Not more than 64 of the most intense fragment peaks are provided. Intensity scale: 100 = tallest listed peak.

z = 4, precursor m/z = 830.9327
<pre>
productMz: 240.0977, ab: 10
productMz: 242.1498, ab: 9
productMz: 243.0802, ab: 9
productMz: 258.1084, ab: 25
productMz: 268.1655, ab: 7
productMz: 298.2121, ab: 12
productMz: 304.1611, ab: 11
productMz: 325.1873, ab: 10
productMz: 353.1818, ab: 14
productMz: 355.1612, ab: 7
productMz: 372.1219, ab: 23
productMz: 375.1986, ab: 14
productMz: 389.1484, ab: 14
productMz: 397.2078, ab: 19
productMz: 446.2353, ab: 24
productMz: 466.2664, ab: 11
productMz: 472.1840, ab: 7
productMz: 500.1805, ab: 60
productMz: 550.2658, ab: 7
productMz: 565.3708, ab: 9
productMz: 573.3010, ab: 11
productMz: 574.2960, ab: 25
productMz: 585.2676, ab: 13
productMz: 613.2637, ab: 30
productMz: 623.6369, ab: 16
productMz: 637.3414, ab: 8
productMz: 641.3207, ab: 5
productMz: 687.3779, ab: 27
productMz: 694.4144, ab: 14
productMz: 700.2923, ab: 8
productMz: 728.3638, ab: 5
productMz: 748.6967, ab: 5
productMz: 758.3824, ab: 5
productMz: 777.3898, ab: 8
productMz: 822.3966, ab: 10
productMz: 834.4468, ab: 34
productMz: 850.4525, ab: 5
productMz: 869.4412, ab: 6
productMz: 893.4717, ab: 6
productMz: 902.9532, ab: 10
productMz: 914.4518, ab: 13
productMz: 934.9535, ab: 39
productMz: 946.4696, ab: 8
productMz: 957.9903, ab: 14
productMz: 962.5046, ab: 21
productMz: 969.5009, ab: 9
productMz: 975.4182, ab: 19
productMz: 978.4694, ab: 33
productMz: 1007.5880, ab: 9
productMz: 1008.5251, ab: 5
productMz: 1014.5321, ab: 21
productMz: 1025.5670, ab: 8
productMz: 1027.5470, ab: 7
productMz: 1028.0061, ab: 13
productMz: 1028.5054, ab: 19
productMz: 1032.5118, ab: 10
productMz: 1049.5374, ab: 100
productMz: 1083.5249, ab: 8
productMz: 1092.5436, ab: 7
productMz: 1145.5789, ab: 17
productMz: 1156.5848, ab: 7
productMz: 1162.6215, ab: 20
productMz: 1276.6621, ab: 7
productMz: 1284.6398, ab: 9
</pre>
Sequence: ILAPGIEPFSLQVSPQEMVQEIHQVLM[+15.9949]DR
Match confidence: 99%
Modifications: oxidation on M27
Chemical formula: C147H238N38O45S2
Calculated monoisotopic mass: 3319.6945 Da
Bond coverage: 15 of 28
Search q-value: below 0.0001
Observed mass: 3319.702 Da
Labelled peaks: 550.2658: y(4); 777.3898: y(6); 914.4518: y(7); 1027.5470: y(8); 1156.5848: y(9); 1284.6398: y(10); 822.3966: y(13)^2; 934.9535: y(15)^2; 623.6369: y(15)^3; 978.4694: y(16)^2; 1028.0061: y(17)^2; 728.3638: y(18)^3; 298.2121: b(3); 565.3708: b(6); 694.4144: b(7); 1025.5670: b(10); 850.4525: y(7)-64; 902.9532: y(15)-64^2; 946.4696: y(16)-64^2; 1083.5249: y(18)-17^2; 268.1655: int(PGI); 355.1612: int(PQE); 389.1484: int(QEM); 397.2078: int(PGIE); 573.3010: int(PFSLQ); 585.2676: int(PQEMV); 1028.5054: y(17)^2 iso1

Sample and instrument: Species listed for the study: Homo sapiens and Mus musculus. Digested with trypsin. Instrument of acquisition: Q Exactive.